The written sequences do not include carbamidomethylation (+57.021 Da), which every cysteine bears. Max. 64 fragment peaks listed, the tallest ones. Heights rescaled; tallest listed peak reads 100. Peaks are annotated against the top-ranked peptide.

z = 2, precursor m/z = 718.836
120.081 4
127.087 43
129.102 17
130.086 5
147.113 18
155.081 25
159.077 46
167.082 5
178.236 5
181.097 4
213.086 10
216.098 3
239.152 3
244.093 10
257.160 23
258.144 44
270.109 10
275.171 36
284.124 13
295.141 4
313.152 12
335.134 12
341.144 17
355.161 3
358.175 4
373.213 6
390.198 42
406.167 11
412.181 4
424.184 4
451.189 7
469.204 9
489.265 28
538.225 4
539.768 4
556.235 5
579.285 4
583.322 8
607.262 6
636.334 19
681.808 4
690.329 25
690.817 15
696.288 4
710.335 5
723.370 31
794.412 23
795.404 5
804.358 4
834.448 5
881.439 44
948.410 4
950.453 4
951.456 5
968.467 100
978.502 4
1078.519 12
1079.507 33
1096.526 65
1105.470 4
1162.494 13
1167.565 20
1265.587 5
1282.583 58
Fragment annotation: 147.113 = y1 +K, 275.171 = y2 +Q, 390.198 = y3 +D, 489.265 = y4 +V, 636.334 = y5 +F, 723.370 = y6 +S, 794.412 = y7 +A, 881.439 = y8 +S, 968.467 = y9 +S, 1096.526 = y10 +Q, 1167.565 = y11 +A, 1282.583 = y12 +N[Deamidated], 690.329 = y13 2+ +P, 155.081 = b2 +GP, 270.109 = b3 +N[Deamidated], 341.144 = b4 +A, 469.204 = b5 +Q, 556.235 = b6 +S, 948.410 = b10, 1162.494 = b12 +VD, 129.102 = y1-H2O, 130.086 = y1-NH3, 257.160 = y2-H2O, 258.144 = y2-NH3, 950.453 = y9-H2O, 1078.519 = y10-H2O, 1079.507 = y10-NH3, 539.768 = y10-H2O 2+, 681.808 = y13-NH3 2+, 451.189 = b5-H2O, 538.225 = b6-H2O, 696.288 = b8-H2O, 127.087 = a2, 313.152 = a4, 159.077 = internal-SA, 213.086 = internal-PN[Deamidated], 216.098 = internal-QS, 244.093 = internal-DQ, 284.124 = internal-PN[Deamidated]A, 412.181 = internal-PN[Deamidated]AQ, 120.081 = F immonium, 951.456 = y9-H2O isotope
Candidate: GPN[Deamidated]AQSSASFVDQK - confident
Modifications: deamidation on N3 | Theoretical neutral mass: 1435.6579 Da | From protein: Protein yellow (LOC113498622, A0A7E5W1J7) | Location: 299-312 | Protein's organism: Trichoplusia ni | Residues the ladder does not order: none

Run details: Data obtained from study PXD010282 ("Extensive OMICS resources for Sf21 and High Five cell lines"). Species listed for the study: Spodoptera frugiperda and Trichoplusia ni. Sample details: strain: High Five; material: cells; extract: tryptic peptides, high pH reversed-phase prefractionated; method: MaxQuant Andromeda peak list, HCD FTMS. Enzyme: trypsin. These are deconvoluted peaks, so an ion of higher charge, the precursor included, can appear at its 1+ m/z.